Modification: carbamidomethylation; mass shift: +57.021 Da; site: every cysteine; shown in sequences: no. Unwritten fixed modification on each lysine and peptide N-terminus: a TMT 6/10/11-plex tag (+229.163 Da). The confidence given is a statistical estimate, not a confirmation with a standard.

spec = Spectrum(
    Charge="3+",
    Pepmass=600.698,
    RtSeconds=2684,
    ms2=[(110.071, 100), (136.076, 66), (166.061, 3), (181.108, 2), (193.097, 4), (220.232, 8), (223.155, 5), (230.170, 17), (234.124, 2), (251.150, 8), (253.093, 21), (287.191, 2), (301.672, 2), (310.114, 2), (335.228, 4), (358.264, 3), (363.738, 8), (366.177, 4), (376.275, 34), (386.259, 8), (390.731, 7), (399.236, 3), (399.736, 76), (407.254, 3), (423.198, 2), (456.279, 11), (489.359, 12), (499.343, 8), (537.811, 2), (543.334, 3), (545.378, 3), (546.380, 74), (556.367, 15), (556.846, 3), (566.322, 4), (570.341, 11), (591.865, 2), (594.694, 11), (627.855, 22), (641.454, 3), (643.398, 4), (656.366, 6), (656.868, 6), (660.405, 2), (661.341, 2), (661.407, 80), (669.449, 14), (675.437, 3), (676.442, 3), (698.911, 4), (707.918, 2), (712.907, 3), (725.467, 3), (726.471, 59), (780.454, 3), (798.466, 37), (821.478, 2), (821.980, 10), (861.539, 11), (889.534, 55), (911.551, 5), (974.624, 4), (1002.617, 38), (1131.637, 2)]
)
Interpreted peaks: {"110.071": "immonium H", "136.076": "immonium Y", "223.155": "LH-CO internal", "230.170": "intact tag", "251.150": "LH internal", "253.093": "HN[+0.9840] internal", "287.191": "b1", "310.114": "HN[+0.9840]G internal", "358.264": "a2", "366.177": "LHN[+0.9840] internal", "376.275": "y1", "386.259": "b2", "399.736": "y5(2+)", "423.198": "LHN[+0.9840]G internal", "456.279": "y6(2+)", "489.359": "y2", "499.343": "b3", "537.811": "y7(2+)", "546.380": "y3", "556.367": "b4", "566.322": "y8(2+)", "570.341": "b9(2+)", "594.694": "p-H2O(3+)", "627.855": "b10(2+)", "641.454": "a5", "643.398": "y4-H2O", "656.366": "b11(2+)", "656.868": "b11(2+) M+1", "661.407": "y4", "669.449": "b5", "707.918": "y11(2+)", "712.907": "b12(2+)", "726.471": "b6", "798.466": "y5", "861.539": "a7", "889.534": "b7", "911.551": "y6", "974.624": "a8", "1002.617": "b8", "1131.637": "y8"}
ID: GVLGLGYLHN[+0.9840]GLK - very strong
Modified residues: deamidation on N10; Elemental formula: C78[13C]8H140N18[15N]2O21; Intensity explained: 90%; Source protein: C4-dicarboxylate ABC transporter (DQK91_02275, A0A6P1ZQB6); Neutral mass: 1799.072 Da; Residues whose order the peaks leave open: none

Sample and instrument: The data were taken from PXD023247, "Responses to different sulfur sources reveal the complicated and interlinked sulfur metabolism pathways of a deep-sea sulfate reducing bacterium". Sample species: Oceanidesulfovibrio marinus. Recorded for this sample: run type: fraction series; strain: CS1; material: cells. The sample was digested using trypsin. Acquired on Q Exactive Plus with HCD.